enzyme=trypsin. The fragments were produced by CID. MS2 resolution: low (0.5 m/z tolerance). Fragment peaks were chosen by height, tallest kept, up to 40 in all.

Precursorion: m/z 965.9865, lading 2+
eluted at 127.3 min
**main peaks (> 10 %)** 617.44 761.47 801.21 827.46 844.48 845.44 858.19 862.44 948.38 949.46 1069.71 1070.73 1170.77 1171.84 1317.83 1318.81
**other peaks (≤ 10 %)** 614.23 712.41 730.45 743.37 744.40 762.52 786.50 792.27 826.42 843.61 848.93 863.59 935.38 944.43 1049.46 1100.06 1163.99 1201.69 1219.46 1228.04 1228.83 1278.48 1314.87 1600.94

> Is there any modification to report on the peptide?
No, none.

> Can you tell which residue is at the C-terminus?
The residue is arginine (R).

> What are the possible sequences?
TDNPWFTPELITNVQR [99%]

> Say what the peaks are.
b5: 614.23
y5: 617.44
y6-H2O: 712.41
y6: 730.45
b6-H2O: 743.37
b6-NH3: 744.40
b6: 761.47
b6+i: 762.52
y13-H2O²⁺: 792.27
y13²⁺: 801.21
y7: 843.61
b7-H2O: 844.48
b7-NH3: 845.44
y14²⁺: 858.19
b7: 862.44
b7+i: 863.59
y9: 1069.71
y9+i: 1070.73
y10: 1170.77
y10+i: 1171.84
b10: 1201.69
b11: 1314.87
y11: 1317.83
y11+i: 1318.81

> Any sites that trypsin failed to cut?
No missed cleavages.

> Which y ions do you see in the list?
y5, y6, y7, y9, y10, y11, y13 and y14.

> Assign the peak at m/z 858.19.
Assignment for m/z 858.19: y14²⁺, i.e. the last 14 residues (NPWFTPELITNVQR), charge 2+.